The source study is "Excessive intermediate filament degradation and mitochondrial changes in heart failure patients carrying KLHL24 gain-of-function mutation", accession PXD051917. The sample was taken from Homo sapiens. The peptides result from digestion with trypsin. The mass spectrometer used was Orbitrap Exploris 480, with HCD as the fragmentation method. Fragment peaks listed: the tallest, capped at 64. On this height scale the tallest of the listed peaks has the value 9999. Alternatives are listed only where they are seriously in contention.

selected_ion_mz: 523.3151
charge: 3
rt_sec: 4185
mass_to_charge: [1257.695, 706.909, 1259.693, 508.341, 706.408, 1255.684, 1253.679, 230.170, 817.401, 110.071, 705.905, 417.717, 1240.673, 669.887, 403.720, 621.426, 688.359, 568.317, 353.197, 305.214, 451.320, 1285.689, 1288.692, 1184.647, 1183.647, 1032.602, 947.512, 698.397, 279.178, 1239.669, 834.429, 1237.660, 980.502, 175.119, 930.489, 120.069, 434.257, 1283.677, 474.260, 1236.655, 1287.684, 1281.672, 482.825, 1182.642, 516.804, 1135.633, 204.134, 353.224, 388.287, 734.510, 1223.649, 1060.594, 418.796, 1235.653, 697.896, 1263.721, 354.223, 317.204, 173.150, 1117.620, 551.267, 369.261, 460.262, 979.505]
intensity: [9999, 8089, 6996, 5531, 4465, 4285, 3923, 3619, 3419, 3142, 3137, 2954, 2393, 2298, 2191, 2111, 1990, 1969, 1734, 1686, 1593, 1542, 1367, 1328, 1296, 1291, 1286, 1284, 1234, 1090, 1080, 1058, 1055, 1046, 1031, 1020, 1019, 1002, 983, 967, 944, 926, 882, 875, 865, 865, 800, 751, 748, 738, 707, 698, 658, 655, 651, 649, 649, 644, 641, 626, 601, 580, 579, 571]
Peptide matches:
1. (+304.21)-ERDELIGK(+304.21) (confidence 99%)
Modified residues: a TMTpro tag on the N-terminus and a TMTpro tag on K8
Elemental formula: C56[13C]14H120N14[15N]4O21
Theoretical neutral mass: 1566.9227 Da
Matched intensity: 25%
Bond coverage: 6 of 7
Observed mass: 1566.923 Da
Ions assigned:
305.214  cleaved tag
353.197  b3²⁺
417.717  b4²⁺
434.257  b1
451.320  y1
474.260  b5²⁺
508.341  y2
621.426  y3
688.359  b3-NH3
734.510  y4
817.401  b4-NH3
834.429  b4
930.489  b5-NH3
947.512  b5
1032.602  a6
1060.594  b6
1117.620  b7